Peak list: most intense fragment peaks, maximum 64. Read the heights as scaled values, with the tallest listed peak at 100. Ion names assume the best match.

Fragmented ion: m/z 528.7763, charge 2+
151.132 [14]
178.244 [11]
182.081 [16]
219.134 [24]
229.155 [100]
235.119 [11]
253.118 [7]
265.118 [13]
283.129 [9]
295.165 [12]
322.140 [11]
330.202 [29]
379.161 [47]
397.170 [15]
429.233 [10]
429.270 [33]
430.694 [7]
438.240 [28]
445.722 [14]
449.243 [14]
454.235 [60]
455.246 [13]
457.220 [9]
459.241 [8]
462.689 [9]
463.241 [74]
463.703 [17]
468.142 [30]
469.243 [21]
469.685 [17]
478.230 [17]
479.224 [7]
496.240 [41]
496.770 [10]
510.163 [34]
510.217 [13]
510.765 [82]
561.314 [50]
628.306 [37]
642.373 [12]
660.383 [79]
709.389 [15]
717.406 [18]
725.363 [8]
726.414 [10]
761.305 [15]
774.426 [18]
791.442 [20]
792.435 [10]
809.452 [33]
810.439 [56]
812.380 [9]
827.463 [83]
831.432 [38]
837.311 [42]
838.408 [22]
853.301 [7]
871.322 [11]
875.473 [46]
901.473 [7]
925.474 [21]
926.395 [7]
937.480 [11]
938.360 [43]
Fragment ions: b6 660.383, b5 561.314, y4-H2O 379.161, b9 875.473, y5 496.240, b9(2+) 438.240, b8 774.426, b7 717.406, y5-H2O 478.230, y1 182.081, y4 397.170, y2-H2O 265.118, b6-H2O 642.373, y3-H2O 322.140, b2 235.119, b9-H2O(2+) 429.233, y2 283.129, y9-H2O 901.473
Candidates, best first:
* HPNLVVGGTY, probability 99%
Formula: C48H73N13O14
Calculated mass: 1055.5400 Da
Precursor error: -1.8 ppm
Intensity explained: 28%
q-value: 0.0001
Observed mass: 1055.538 Da

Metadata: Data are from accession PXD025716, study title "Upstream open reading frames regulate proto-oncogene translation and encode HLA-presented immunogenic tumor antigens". The biological source of the sample is Homo sapiens. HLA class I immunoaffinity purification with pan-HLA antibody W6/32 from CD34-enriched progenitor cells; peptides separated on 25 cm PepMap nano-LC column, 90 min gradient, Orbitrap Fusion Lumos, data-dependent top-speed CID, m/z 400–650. Recorded for this sample: material: CD34-enriched hematopoietic progenitor cells from mobilized blood; clinical group: benign (no hematological malignancy); extract: HLA class I peptides (W6/32 immunoaffinity); method: nano-LC-MS/MS, Orbitrap Fusion Lumos, CID, positive. No protease was used to prepare these peptides. Precursors were fragmented using CID.